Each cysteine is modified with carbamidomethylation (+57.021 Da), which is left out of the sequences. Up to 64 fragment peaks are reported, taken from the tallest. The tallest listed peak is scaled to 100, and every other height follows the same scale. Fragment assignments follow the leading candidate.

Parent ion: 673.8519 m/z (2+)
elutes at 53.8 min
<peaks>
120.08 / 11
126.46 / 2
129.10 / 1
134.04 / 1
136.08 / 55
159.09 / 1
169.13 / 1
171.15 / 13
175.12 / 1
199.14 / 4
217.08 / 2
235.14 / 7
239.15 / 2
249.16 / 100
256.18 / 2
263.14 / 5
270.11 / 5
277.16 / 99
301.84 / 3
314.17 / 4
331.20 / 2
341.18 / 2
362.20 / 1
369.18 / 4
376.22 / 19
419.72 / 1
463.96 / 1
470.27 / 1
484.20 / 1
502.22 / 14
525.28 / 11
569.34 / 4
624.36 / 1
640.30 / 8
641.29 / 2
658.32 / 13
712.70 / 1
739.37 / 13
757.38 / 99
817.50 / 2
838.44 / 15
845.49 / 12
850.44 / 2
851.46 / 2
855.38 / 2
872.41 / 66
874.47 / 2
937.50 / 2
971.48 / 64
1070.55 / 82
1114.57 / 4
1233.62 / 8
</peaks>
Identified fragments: 134.04 (y1) | 502.22 (y5) | 658.32 (y6) | 757.38 (y7) | 872.41 (y8) | 971.48 (y9) | 1070.55 (y10) | 1233.62 (y11) | 277.16 (b2) | 376.22 (b3) | 845.49 (b7) | 484.20 (y5-H2O) | 640.30 (y6-H2O) | 641.29 (y6-NH3) | 739.37 (y7-H2O) | 855.38 (y8-NH3) | 249.16 (a2) | 817.50 (a7) | 171.15 (int(VV-CO)) | 199.14 (int(VV)) | 235.14 (int(YV-CO)) | 256.18 (int(VR)) | 263.14 (int(YV)) | 270.11 (int(PGD)) | 314.17 (int(VVD)) | 369.18 (int(PGDV)) | 470.27 (int(VDVR)) | 136.08 (Y immonium)
Possible peptides: {"LYVVDVRPGDVD": "99%"}
Modified residues: none; Chemical formula: C60H95N15O20; Cleavages seen: 8 of 11; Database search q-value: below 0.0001; Protein match: Nicotinamide-nucleotide adenylyltransferase (SMACR_08788, A0A8S8ZFN5); Position in protein: 390-401; Species: Sordaria macrospora; Stretches of unproven order: P8-V11

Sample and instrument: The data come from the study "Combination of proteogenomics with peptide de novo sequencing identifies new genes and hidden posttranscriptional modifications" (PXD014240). Origin (species): Sordaria macrospora. Sample conditions: strain: R19027 (wild type); genotype: wild type; genome: PRJNA391581; material: mycelium; time: 7 days; medium: BMM liquid medium; method: trypsin digestion, pH 8. The proteins underwent trypsin digestion.